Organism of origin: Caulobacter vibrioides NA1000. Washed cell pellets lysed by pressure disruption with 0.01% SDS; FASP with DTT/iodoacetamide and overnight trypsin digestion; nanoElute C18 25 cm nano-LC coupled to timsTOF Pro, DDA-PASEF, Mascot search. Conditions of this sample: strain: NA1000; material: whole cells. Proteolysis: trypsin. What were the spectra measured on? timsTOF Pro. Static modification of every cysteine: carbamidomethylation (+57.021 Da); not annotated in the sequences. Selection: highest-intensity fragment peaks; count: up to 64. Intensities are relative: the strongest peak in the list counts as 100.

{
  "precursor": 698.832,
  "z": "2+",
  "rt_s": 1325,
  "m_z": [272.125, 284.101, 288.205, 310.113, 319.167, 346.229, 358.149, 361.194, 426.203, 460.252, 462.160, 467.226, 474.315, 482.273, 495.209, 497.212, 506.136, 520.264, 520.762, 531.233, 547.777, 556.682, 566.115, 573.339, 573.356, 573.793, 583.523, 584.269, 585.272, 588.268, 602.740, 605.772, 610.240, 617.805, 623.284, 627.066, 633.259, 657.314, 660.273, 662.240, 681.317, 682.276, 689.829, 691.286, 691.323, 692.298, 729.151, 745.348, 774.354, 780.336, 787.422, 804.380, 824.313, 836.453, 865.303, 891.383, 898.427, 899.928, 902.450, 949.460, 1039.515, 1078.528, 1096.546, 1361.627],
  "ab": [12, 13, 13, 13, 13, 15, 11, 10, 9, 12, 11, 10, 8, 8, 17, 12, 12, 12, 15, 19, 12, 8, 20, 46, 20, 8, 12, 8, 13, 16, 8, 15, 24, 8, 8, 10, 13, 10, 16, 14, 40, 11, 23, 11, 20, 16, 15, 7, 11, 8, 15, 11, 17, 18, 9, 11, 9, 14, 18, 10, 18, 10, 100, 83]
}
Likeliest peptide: YHGHDVDLN[Deamidated]GLR
Posterior probability: 85%
Mods: deamidation on N9
Monoisotopic mass: 1395.6531 Da
Bonds covered: 7 of 11
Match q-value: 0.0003
Protein: Type I secretion protein CdzA, transmembrane ATPase/peptidase (cdzA, A0A0H3C646)
Position in protein: 50-61
Precursor neutral mass: 1395.649 Da
Peaks accounted for:
288.205  y2
310.113  int. GHD
358.149  b3
460.252  y4
495.209  b4
520.264  y9++
520.762  y9++ isotope
573.339  y5
610.240  b5
689.829  precursor-H2O++
691.286  b6-H2O
787.422  y7
902.450  y8
1039.515  y9
1078.528  y10-H2O
1096.546  y10